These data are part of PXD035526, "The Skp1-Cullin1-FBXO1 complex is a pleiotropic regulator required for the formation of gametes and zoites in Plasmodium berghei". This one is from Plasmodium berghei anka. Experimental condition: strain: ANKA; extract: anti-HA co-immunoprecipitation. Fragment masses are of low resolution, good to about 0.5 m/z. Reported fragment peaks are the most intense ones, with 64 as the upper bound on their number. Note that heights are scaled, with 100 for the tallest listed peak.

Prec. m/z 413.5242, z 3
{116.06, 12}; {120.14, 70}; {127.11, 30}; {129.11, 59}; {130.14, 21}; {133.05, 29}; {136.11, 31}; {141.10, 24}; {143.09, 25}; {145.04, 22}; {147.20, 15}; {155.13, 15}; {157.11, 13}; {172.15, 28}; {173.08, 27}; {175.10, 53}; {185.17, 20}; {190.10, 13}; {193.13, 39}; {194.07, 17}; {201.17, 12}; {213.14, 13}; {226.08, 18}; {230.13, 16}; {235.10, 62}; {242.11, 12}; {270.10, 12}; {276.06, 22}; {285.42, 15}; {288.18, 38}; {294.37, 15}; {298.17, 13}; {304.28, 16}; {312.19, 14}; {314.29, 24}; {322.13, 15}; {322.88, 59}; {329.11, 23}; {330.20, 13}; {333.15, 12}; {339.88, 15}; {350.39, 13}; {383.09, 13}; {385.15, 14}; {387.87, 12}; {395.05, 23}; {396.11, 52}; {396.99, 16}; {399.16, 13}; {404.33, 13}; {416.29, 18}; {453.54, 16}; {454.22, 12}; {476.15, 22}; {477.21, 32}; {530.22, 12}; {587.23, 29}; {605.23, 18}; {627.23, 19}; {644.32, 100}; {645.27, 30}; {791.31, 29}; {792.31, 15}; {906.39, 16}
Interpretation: DGC(cam)DFGGNKLR
Posterior probability: 0.99
Elemental formula: C50H79N17O18S
Theoretical neutral mass: 1237.5510 Da
Precursor error: -0.2 ppm
Intensity explained: 38%
Bond coverage: 8 of 10
Order not shown by the fragments: D1-C3
Ion assignments: 120.14 Imm-F; 145.04 a2+; 157.11 y1-H2O+; 175.10 y1+; 288.18 y2+; 294.37 y5++; 298.17 b5++; 322.88 y6++; 333.15 b3+; 396.11 y7++; 416.29 y3+; 454.22 y8++; 476.15 b9++; 530.22 y4+; 587.23 y5+; 644.32 y6+; 645.27 y6+ isotope; 906.39 y8+